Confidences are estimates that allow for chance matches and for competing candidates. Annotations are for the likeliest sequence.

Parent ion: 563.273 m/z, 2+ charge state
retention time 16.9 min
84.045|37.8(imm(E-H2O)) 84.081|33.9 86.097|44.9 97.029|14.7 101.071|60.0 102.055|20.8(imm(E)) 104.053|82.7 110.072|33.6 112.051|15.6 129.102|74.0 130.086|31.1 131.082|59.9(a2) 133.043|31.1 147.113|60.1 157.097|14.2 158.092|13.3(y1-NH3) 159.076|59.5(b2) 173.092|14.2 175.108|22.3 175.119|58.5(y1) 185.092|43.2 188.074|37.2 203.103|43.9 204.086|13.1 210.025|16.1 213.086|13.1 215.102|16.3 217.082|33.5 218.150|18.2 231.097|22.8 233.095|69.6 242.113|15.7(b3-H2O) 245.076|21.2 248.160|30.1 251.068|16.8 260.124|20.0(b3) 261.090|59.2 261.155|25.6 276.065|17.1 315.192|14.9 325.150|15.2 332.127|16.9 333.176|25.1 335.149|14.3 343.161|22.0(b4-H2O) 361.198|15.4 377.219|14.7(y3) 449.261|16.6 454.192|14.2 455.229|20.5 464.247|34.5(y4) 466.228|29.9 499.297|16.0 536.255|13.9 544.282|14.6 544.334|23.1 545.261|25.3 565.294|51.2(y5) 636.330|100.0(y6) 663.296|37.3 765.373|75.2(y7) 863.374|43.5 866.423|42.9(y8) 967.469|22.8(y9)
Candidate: SATTEATSTTR
ID confidence: 0.99
Formula: C43H76N14O21
Calculated monoisotopic mass: 1124.5309 Da
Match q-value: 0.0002
Protein: Uncharacterized protein (PLOB_00012684, A0ABN8NF75)
Location: 25-35
Neutral mass: 1124.531 Da

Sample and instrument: Species sampled: Porites lobata. Coral host S9 fraction in 6 M urea, centrifuged to remove zooxanthellae; reduced, alkylated, trypsin-digested; nanoLC C18 (5-35% acetonitrile, 90 min) on Q Exactive, top-20 DDA, triplicate injections, QC every 5th injection. Digested with trypsin. Fragmentation was carried out by HCD, with Q Exactive as the instrument.